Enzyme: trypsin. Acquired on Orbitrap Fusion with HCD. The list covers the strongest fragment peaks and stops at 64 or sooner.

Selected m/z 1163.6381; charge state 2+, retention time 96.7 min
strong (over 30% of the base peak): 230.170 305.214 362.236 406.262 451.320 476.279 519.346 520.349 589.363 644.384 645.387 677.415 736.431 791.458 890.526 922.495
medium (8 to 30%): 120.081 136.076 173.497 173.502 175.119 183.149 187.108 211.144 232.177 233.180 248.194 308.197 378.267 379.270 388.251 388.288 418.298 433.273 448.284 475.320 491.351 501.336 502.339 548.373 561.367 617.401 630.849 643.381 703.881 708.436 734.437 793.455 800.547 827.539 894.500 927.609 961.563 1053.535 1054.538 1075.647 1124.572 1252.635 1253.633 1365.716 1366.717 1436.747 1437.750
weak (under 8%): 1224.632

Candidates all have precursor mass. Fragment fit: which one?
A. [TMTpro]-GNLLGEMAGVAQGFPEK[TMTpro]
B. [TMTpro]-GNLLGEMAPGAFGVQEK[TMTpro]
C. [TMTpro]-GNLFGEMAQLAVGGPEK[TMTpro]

Select C ([TMTpro]-GNLFGEMAQLAVGGPEK[TMTpro]). Compare the matched b and y ions: 5 for A, 4 for B and 17 for C.

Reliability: 0.99
Interpreted peaks: 451.320 -> y1 | 677.415 -> y3 | 734.437 -> y4 | 791.458 -> y5 | 890.526 -> y6 | 961.563 -> y7 | 362.236 -> b1 | 476.279 -> b2 | 589.363 -> b3 | 736.431 -> b4 | 793.455 -> b5 | 922.495 -> b6 | 1053.535 -> b7 | 1124.572 -> b8 | 1252.635 -> b9 | 1365.716 -> b10 | 1436.747 -> b11 | 448.284 -> a2 | 561.367 -> a3 | 708.436 -> a4 | 894.500 -> a6 | 1224.632 -> a9 | 120.081 -> imm F | 305.214 -> cleaved tag | 1366.717 -> b10+i | 1437.750 -> b11+i